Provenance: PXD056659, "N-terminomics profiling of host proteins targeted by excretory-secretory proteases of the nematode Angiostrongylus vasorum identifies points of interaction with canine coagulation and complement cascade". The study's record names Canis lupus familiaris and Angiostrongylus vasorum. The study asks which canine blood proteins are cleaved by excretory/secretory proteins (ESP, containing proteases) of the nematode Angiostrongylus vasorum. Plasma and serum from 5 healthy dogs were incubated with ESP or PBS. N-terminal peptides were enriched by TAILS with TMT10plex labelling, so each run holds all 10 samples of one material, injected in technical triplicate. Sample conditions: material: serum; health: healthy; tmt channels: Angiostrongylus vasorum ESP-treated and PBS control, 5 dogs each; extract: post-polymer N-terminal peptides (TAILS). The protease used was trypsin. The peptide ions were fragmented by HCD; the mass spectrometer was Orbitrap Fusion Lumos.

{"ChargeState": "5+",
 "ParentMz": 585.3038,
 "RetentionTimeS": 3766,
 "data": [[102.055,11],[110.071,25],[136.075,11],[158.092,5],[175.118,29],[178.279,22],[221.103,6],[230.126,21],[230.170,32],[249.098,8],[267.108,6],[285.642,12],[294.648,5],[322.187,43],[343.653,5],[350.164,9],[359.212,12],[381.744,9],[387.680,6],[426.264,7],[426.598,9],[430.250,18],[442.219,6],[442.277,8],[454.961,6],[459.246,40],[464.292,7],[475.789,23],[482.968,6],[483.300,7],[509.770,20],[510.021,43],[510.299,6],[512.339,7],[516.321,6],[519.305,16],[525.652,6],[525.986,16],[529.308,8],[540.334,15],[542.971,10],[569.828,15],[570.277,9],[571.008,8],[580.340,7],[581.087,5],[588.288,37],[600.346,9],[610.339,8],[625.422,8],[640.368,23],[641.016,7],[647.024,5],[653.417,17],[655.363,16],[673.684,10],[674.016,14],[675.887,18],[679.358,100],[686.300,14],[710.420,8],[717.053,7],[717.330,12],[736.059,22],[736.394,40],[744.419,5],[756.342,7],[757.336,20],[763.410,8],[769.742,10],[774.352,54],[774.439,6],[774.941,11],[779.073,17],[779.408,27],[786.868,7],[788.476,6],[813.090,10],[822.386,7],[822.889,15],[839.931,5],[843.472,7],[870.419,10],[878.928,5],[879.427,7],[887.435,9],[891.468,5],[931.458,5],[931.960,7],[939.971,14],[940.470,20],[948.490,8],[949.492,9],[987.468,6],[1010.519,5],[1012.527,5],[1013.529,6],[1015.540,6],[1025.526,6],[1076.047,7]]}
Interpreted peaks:
* 175.118 = y1+
* 322.187 = y2+
* 459.246 = y3+
* 230.126 = y3++
* 588.288 = y4+
* 294.648 = y4++
* 717.330 = y5+
* 774.352 = y6+
* 387.680 = y6++
* 887.435 = y7+
* 786.868 = y12++
* 822.386 = y13++
* 878.928 = y14++
* 359.212 = b1+
* 430.250 = b2+
* 475.789 = b4++
* 519.305 = b5++
* 640.368 = b7++
* 675.887 = b8++
* 744.419 = b9++
* 641.016 = b12+++
* 679.358 = b13+++
* 717.053 = b14+++
* 736.059 = b15+++
* 779.073 = b16+++
* 158.092 = y1-NH3+
* 442.219 = y3-NH3+
* 570.277 = y4-H2O+
* 285.642 = y4-H2O++
* 350.164 = y5-H2O++
* 756.342 = y6-H2O+
* 510.299 = b5-H2O++
* 249.098 = int EH-H2O
* 267.108 = int EH
* 102.055 = immonium E
* 110.071 = immonium H
* 136.075 = immonium Y
* 230.170 = intact tag
* 736.394 = b15+++ isotope
* 779.408 = b16+++ isotope
* 879.427 = y14++ isotope
Candidate: (+229.16)-EAYK(+229.16)SEIAHRYNDLGEEHFR
Posterior probability: 0.99
Modifications: a TMT 6/10/11-plex tag on the N-terminus and a TMT 6/10/11-plex tag on K4; Precursor mass error: +0.0 ppm; Matched intensity: 57%; Cleavages seen: 16 of 19; Precursor neutral mass: 2921.483 Da